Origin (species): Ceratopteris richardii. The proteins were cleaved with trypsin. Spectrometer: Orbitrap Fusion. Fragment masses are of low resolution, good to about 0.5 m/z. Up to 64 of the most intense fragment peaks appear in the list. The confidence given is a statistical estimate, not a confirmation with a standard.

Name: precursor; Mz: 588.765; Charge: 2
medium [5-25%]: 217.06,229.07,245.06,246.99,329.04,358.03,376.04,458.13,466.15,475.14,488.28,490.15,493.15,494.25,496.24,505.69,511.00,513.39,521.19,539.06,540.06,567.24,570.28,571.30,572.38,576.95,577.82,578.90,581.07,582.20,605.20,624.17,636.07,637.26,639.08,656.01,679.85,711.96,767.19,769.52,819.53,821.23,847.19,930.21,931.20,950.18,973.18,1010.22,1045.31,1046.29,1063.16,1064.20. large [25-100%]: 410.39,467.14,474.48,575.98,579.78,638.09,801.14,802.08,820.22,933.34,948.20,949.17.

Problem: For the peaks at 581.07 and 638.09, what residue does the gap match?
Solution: Here the gap is 57.02, a match for glycine (G) with its residue mass of 57.02.

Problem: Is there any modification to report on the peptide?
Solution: No, none to report.

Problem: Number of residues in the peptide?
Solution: The peptide is 10 residues long.

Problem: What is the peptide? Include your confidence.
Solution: LDFYGDFDGK (very strong, 99%)

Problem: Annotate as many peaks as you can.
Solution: 229.07 b2, 358.03 b3-H2O, 376.04 b3, 466.15 y4, 474.48 y8^2+, 511.00 a4, 539.06 b4, 579.78 prec-H2O^2+, 581.07 y5, 638.09 y6, 639.08 y6 isotope, 801.14 y7, 802.08 y7 isotope, 930.21 y8-H2O, 948.20 y8, 949.17 y8 isotope, 973.18 b8, 1045.31 y9-H2O, 1046.29 y9-NH3, 1063.16 y9, 1064.20 y9 isotope

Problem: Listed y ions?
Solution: y4, y5, y6, y7, y8 and y9.

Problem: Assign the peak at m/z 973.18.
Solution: m/z 973.18 is b8: the first 8 residues (LDFYGDFD), charge 1+.

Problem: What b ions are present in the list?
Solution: b2, b3, b4 and b8.

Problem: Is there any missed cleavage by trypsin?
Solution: There are none.